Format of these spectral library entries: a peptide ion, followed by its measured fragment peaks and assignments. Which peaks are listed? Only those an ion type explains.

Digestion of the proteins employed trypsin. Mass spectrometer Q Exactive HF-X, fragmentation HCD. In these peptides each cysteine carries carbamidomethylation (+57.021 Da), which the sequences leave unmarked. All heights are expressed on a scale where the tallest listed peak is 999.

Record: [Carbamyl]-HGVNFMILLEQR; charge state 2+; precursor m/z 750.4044
110.073/999 [Imm-H]
1319.724/961 [y11]
1163.639/937 [y9]
902.525/839 [y7]
181.075/768 [b1]
153.079/693 [a1]
658.396/665 [y5]
581.252/629 [b5-17]
238.096/604 [b2]
771.486/577 [y6]
1049.610/534 [y8]
434.183/526 [b4-17]
303.180/497 [y2]
120.082/471 [Imm-F]
741.893/427 [p-17(2+)]
104.055/394 [Imm-M]
741.400/365 [p-18(2+)]
337.167/349 [b3]
545.313/316 [y4]
175.121/282 [y1]
432.227/263 [y3]
1262.698/252 [y10]
309.171/246 [a3]
ID confidence: 90%

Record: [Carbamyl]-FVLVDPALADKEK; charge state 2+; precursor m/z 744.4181
290.154/999 [b2]
191.084/662 [b1]
871.500/658 [y8]
403.240/498 [b3]
986.528/385 [y9]
1085.599/286 [y10]
163.089/226 [a1]
120.083/220 [Imm-F]
1198.681/179 [y11]
213.163/136 [int VL]
185.167/126 [int VL-28]
129.104/120 [y1-18]
436.255/91 [y8(2+)]
599.845/84 [y11(2+)]
147.115/82 [y1]
590.324/71 [y5]
519.284/59 [y4]
735.912/57 [p-17(2+)]
703.409/53 [y6]
502.313/51 [b4]
493.769/49 [y9(2+)]
649.385/48 [y12(2+)]
ID confidence: 85%